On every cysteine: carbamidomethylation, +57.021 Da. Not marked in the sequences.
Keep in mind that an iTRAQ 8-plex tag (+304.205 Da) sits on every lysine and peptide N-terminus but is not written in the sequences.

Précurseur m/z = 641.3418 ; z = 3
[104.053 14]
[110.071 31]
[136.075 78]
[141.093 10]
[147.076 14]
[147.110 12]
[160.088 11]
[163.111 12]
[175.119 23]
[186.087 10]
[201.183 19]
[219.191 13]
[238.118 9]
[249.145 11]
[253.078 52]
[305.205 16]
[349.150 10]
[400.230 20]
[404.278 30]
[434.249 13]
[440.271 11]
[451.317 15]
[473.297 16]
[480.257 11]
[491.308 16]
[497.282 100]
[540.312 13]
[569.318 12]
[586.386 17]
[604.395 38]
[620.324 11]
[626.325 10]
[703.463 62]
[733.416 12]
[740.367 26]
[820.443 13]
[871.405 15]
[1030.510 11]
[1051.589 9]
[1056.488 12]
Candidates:
#1 VSLVYGQMNEPPGAR: 0.99
Elemental formula: C77[13C]7H136N23[15N]O25S | Calculated mass: 1921.0034 Da | Precursor error: +0.1 ppm | Intensity explained: 62% | Bonds covered: 11 of 14 | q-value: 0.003 | Order not shown by the fragments: G6-Q7, P12-A14
Assignments:
| m/z | ion |
|---|---|
| 104.053 | immonium M |
| 136.075 | immonium Y |
| 175.119 | y1 |
| 186.087 | internal-GQ |
| 249.145 | y5^2 |
| 349.150 | internal-YGQ |
| 400.230 | y4 |
| 404.278 | b1 |
| 473.297 | b2-H2O |
| 480.257 | y5-NH3 |
| 491.308 | b2 |
| 497.282 | y5 |
| 586.386 | b3-H2O |
| 604.395 | b3 |
| 626.325 | y6 |
| 703.463 | b4 |
| 740.367 | y7 |
| 871.405 | y8 |
| 1056.488 | y10 |

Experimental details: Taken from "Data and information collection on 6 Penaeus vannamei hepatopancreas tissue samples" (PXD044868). Sample origin: Penaeus vannamei. Experimental condition: material: hepatopancreas; treatment: white spot syndrome virus infection; time: 12 h post infection. The proteins underwent trypsin digestion. Instrument | Q Exactive HF.